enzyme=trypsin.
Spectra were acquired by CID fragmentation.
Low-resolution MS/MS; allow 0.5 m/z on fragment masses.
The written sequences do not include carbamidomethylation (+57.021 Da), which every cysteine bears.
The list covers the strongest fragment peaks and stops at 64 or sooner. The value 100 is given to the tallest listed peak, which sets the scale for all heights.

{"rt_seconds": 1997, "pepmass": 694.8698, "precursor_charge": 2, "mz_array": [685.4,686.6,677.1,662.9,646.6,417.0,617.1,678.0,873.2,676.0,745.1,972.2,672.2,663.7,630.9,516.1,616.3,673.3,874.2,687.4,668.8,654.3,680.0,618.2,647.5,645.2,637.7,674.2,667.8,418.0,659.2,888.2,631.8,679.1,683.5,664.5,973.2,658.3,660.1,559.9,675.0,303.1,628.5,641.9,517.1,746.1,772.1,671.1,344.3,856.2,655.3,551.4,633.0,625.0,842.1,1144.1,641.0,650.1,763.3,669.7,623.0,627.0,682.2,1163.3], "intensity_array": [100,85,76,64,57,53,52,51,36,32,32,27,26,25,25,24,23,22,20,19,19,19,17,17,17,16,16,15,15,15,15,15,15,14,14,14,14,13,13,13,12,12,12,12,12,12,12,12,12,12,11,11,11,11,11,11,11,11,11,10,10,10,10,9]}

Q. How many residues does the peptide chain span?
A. A total of 12 residues.

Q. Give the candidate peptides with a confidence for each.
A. VGLM(+15.99)VQQTVNQR
Posterior probability: 0.99

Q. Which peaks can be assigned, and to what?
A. 303.1: y2, 617.1: y5, 745.1: y6, 873.2: y7, 645.2: y11(2+), 417.0: y3 or b4, 516.1: y4 or b5, 856.2: b8-17 or y7-17, 972.2: y8 or b9, 685.4: prec-18(2+), 618.2: y5 13C, 746.1: y6 13C, 874.2: y7 13C

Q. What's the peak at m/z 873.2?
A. The peak at m/z 873.2 belongs to y7, i.e. the last 7 residues (QQTVNQR), charge 1+.

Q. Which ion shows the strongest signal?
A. The annotation at m/z 685.4 is prec-18(2+), which stands for the whole peptide after loss of water.